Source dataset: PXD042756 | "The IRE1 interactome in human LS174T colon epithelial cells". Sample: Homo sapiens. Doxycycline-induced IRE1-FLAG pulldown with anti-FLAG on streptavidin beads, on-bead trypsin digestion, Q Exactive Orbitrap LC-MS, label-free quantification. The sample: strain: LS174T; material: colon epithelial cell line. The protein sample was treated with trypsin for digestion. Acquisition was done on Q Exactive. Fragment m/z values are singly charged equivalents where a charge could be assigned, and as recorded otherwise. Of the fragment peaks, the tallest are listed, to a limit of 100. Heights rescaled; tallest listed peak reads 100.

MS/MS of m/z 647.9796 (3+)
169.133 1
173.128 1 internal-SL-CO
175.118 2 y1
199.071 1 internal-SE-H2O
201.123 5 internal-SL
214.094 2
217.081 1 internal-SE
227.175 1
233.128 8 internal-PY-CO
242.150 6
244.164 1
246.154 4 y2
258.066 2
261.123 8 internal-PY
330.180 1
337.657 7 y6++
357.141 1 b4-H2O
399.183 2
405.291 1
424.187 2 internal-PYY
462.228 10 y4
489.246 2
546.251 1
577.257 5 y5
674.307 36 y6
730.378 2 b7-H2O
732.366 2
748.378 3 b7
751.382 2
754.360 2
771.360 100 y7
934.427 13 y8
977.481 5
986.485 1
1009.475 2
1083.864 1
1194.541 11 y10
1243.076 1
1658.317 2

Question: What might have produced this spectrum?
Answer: ASESLFLPYYPPDSEAR
Confidence in the match: confident, 99%

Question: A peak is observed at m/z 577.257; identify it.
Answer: The ion at m/z 577.257 is y5, corresponding to the last 5 residues (DSEAR), charge 1+.

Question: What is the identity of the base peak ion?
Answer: The peak at m/z 771.360 is the ion y7, which here means the last 7 residues (PPDSEAR), charge 1+.

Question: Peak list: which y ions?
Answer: y1, y2, y4, y5, y6, y7, y8 and y10.